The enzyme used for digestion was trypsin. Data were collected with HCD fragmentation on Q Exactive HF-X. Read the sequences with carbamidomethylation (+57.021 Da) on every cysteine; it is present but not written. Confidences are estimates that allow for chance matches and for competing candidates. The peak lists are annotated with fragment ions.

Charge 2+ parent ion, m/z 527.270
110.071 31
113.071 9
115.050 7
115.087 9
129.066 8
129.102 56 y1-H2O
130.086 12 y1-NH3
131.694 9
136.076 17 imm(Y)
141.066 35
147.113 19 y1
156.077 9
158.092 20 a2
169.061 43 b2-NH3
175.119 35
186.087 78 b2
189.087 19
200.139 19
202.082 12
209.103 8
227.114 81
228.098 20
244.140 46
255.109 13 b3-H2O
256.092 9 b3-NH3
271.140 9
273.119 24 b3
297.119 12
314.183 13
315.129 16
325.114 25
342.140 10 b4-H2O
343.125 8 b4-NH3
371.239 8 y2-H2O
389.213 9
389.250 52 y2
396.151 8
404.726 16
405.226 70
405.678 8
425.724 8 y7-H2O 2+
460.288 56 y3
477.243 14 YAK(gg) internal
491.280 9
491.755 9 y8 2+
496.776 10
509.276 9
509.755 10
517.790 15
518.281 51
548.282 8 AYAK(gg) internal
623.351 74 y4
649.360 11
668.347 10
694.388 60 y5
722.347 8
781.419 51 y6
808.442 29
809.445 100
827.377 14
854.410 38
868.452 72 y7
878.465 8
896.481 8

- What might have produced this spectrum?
  ANSSAYAK(gg)K [confident]

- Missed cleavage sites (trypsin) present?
  Missed sites: 0.

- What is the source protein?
  Lysophosphatidic acid acyltransferase LPAAT and related acyltransferases (A0A0F7SEG8), residues 233 to 241.

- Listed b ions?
  b2 and b3.

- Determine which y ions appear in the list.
  y1, y2, y3, y4, y5, y6, y7 and y8.